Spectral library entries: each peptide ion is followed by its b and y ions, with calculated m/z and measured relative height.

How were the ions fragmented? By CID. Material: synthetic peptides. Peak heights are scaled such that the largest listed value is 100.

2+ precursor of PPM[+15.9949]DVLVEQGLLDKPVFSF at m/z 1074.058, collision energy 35
342.1482; 8 "b3" / 400.1867; 13 "y3" / 457.1751; 14 "b4" / 533.3026; 4 "y9^2" / 556.2436; 30 "b5" / 596.3079; 62 "y5" /
625.8426; 3 "y11^2" / 669.3276; 24 "b6" / 690.3639; 3 "y12^2" / 724.4028; 76 "y6" / 768.3961; 38 "b7" / 824.9344; 7 "b15^2" /
839.4298; 34 "y7" / 845.9744; 7 "y15^2" / 874.4686; 21 "b16^2" / 897.4387; 54 "b8" / 952.5139; 25 "y8" / 991.5188; 54 "b18^2" /
1025.4972; 63 "b9" / 1065.5979; 38 "y9" / 1122.6194; 45 "y10" / 1195.6028; 29 "b11" / 1250.6780; 14 "y11" / 1308.6868; 57 "b12" /
1379.7206; 28 "y12" / 1423.7137; 100 "b13" / 1478.7889; 26 "y13" / 1551.8087; 67 "b14" / 1591.8730; 12 "y14" / 1648.8615; 3 "b15" /
1690.9414; 4 "y15" / 1747.9299; 3 "b16" / 1805.9684; 3 "y16"

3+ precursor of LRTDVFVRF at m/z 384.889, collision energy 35
166.0863; 10 "y1" / 211.1315; 6 "y3^2" / 243.6372; 7 "b4^2" / 270.1924; 3 "b2" / 284.6657; 100 "y4^2" / 293.1714; 40 "b5^2" /
322.1874; 11 "y2" / 334.2000; 3 "y5^2" / 366.7056; 71 "b6^2" / 371.2401; 4 "b3" / 416.2398; 9 "b7^2" / 421.2558; 78 "y3" /
442.2372; 1 "y7^2" / 486.2671; 21 "b4" / 494.2903; 6 "b8^2" / 568.3242; 59 "y4" / 585.3355; 68 "b5" / 732.4039; 4 "b6"

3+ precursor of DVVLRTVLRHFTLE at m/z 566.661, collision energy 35
215.1026; 11 "b2" / 261.1445; 16 "y2" / 314.1711; 2 "b3" / 362.1922; 3 "y3" / 392.2398; 1 "b7^2" / 458.2560; 2 "y7^2" /
507.7902; 10 "y8^2" / 509.2606; 4 "y4" / 526.8324; 20 "b9^2" / 558.3140; 29 "y9^2" / 595.3618; 25 "b10^2" / 636.3646; 4 "y10^2" /
646.3195; 2 "y5" / 668.8961; 53 "b11^2" / 684.4039; 9 "b6" / 692.9066; 30 "y11^2" / 719.4199; 99 "b12^2" / 742.4408; 71 "y12^2" /
775.9619; 100 "b13^2" / 783.4723; 3 "b7" / 802.4206; 2 "y6" / 915.5047; 5 "y7" / 1014.5731; 2 "y8"

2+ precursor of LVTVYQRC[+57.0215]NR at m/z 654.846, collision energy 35
213.1598; 35 "b2" / 289.1619; 13 "y2" / 314.2074; 48 "b3" / 367.1797; 22 "y5^2" / 413.2758; 13 "b4" / 430.7531; 4 "b7^2" /
449.1925; 70 "y3" / 498.2456; 39 "y7^2" / 510.7684; 4 "b8^2" / 548.7695; 100 "y8^2" / 567.7899; 17 "b9^2" / 576.3392; 13 "b5" /
598.3036; 35 "y9^2" / 605.2936; 17 "y4" / 704.3978; 9 "b6" / 733.3522; 13 "y5" / 860.4988; 30 "b7" / 896.4155; 26 "y6" /
995.4839; 4 "y7" / 1020.5295; 22 "b8" / 1096.5316; 13 "y8" / 1134.5724; 100 "b9"

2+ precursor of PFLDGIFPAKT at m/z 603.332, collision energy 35
245.1284; 55 "b2" / 248.1605; 18 "y2" / 338.7050; 12 "y6^2" / 358.2125; 29 "b3" / 367.2158; 4 "y7^2" / 416.2504; 100 "y4" /
424.7292; 6 "y8^2" / 473.2395; 78 "b4" / 481.2713; 18 "y9^2" / 530.2609; 29 "b5" / 543.8027; 27 "b10^2" / 563.3188; 80 "y5" /
643.3450; 59 "b6" / 676.4028; 27 "y6" / 733.4243; 55 "y7" / 790.4134; 76 "b7" / 848.4512; 53 "y8" / 887.4662; 4 "b8" /
958.5033; 47 "b9" / 961.5353; 98 "y9" / 1086.5983; 12 "b10" / 1108.6038; 18 "y10"

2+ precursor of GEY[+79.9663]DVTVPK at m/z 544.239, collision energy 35
187.0713; 7 "b2" / 244.1656; 100 "y2" / 343.2340; 14 "y3" / 430.1010; 17 "b3" / 444.2816; 26 "y4" / 515.7283; 4 "y8^2" /
644.1964; 16 "b5" / 658.3770; 16 "y6" / 745.2440; 12 "b6" / 844.3124; 43 "b7" / 901.4067; 59 "y7" / 941.3652; 1 "b8"

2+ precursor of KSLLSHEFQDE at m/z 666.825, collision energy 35
216.1343; 1 "b2" / 263.0874; 4 "y2" / 329.2183; 2 "b3" / 391.1460; 7 "y3" / 398.2216; 2 "b7^2" / 442.3024; 9 "b4" /
471.7558; 4 "b8^2" / 529.3344; 5 "b5" / 535.7851; 38 "b9^2" / 538.2144; 7 "y4" / 593.2986; 100 "b10^2" / 602.7776; 6 "y10^2" /
795.4359; 16 "b7" / 804.3159; 10 "y6" / 891.3479; 19 "y7" / 942.5043; 17 "b8" / 1004.4319; 5 "y8" / 1070.5629; 9 "b9" /
1117.5160; 4 "y9" / 1204.5481; 10 "y10"

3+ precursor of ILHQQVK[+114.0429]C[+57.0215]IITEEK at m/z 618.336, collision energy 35
203.1026; 3 "y3^2" / 227.1754; 9 "b2" / 246.6501; 4 "b4^2" / 276.1554; 20 "y2" / 310.6794; 1 "b5^2" / 360.2136; 10 "b6^2" /
364.2343; 11 "b3" / 405.1980; 9 "y3" / 446.7259; 8 "y7^2" / 481.2825; 39 "b7^2" / 492.2929; 9 "b4" / 506.2457; 56 "y4" /
561.2979; 44 "b8^2" / 567.7948; 67 "y8^2" / 674.3819; 33 "b10^2" / 681.3583; 6 "y10^2" / 719.4199; 62 "b6" / 724.9058; 13 "b11^2" /
732.4138; 51 "y6" / 745.3876; 18 "y11^2" / 789.4271; 18 "b12^2" / 813.9171; 100 "y12^2" / 853.9484; 10 "b13^2" / 870.4591; 23 "y13^2" /
892.4445; 70 "y7" / 961.5578; 18 "b7" / 1121.5884; 3 "b8" / 1134.5823; 10 "y8" / 1234.6725; 4 "b9"

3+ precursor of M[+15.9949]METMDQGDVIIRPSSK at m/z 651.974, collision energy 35
234.1448; 1 "y2" / 279.0832; 13 "b2" / 344.2110; 6 "y6^2" / 400.7531; 2 "y7^2" / 408.1258; 15 "b3" / 418.2296; 4 "y4" /
450.2873; 10 "y8^2" / 507.8008; 3 "y9^2" / 509.1734; 5 "b4" / 536.3115; 8 "y10^2" / 574.3307; 9 "y5" / 600.3408; 21 "y11^2" /
640.2139; 28 "b5" / 657.8542; 5 "y12^2" / 687.4148; 6 "y6" / 723.3745; 29 "y13^2" / 755.2408; 4 "b6" / 768.8464; 3 "b13^2" /
773.8983; 97 "y14^2" / 800.4988; 6 "y7" / 817.3727; 1 "b14^2" / 838.4196; 100 "y15^2" / 860.8888; 6 "b15^2" / 899.5673; 3 "y8" /
903.9399; 22 "y16^2" / 940.3209; 1 "b8" / 1055.3479; 4 "b9" / 1071.6157; 1 "y10" / 1154.4163; 2 "b10"

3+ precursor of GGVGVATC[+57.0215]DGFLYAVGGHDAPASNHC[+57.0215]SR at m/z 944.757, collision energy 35
370.2085; 4 "b5" / 441.2456; 3 "b6" / 464.7063; 1 "y8^2" / 500.2249; 2 "y9^2" / 542.2933; 2 "b7" / 557.7383; 1 "y10^2" /
626.2678; 1 "y11^2" / 654.7786; 1 "y12^2" / 683.2892; 6 "y13^2" / 702.3239; 2 "b8" / 732.8235; 3 "y14^2" / 760.3155; 4 "y6" /
768.3420; 3 "y15^2" / 817.3509; 3 "b9" / 831.3526; 4 "y7" / 849.8737; 6 "y16^2" / 874.3723; 17 "b10" / 906.4157; 12 "y17^2" /
917.4149; 7 "b19^2" / 928.4054; 8 "y8" / 979.9500; 4 "y18^2" / 999.4425; 6 "y9" / 1008.4607; 10 "y19^2" / 1021.4407; 7 "b11" /
1065.9741; 13 "y20^2" / 1080.4944; 1 "b23^2" / 1114.4695; 1 "y10" / 1134.5248; 1 "b12" / 1137.5159; 4 "b24^2" / 1145.9895; 30 "y21^2" /
1196.5133; 69 "y22^2" / 1232.0319; 100 "y23^2" / 1251.5283; 20 "y11" / 1281.5660; 9 "y24^2" / 1308.5498; 1 "y12" / 1310.0768; 10 "y25^2" /
1329.5767; 4 "b27^2" / 1464.6396; 2 "y14" / 1467.6937; 1 "b15"